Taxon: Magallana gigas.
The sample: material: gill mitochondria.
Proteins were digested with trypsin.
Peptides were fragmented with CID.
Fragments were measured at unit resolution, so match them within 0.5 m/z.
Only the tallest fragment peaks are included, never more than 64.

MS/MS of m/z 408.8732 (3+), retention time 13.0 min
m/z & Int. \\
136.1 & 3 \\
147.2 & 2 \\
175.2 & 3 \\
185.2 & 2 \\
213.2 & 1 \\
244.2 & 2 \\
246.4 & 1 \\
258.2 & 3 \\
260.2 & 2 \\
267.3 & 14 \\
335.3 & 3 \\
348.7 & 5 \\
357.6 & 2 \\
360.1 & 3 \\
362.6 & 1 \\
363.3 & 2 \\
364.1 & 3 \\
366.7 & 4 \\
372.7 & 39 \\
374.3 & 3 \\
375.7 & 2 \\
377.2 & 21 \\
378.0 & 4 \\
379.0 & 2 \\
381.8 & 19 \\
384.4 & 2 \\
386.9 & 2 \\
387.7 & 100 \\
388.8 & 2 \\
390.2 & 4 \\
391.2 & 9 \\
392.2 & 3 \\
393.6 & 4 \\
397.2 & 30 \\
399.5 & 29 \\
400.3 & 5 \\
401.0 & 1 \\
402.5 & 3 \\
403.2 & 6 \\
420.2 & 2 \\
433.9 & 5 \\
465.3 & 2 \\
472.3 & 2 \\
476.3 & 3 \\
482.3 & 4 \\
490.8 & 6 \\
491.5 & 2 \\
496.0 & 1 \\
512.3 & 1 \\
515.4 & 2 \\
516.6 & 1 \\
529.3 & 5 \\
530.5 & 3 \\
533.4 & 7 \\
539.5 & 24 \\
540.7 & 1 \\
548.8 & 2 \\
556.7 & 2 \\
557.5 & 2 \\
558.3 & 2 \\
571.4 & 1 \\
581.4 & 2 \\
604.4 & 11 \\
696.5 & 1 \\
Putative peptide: M(ox)PNIGYGSNKK
Estimated probability: 99%
Lower-ranked matches: n/a
Modifications: oxidation on M1; Calculated monoisotopic mass: 1223.5969 Da; Precursor mass error: +0.7 ppm; Explained intensity: 22%; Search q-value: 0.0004; Precursor neutral mass: 1223.598 Da
Fragment annotation:
- Imm-Y, 136.1
- y5^2, 267.3
- y6^2, 348.7
- y7^2, 377.2
- y8^2, 433.9
- b4, 472.3
- y4, 476.3
- y9^2, 490.8
- b5, 529.3
- y5, 533.4
- y10^2, 539.5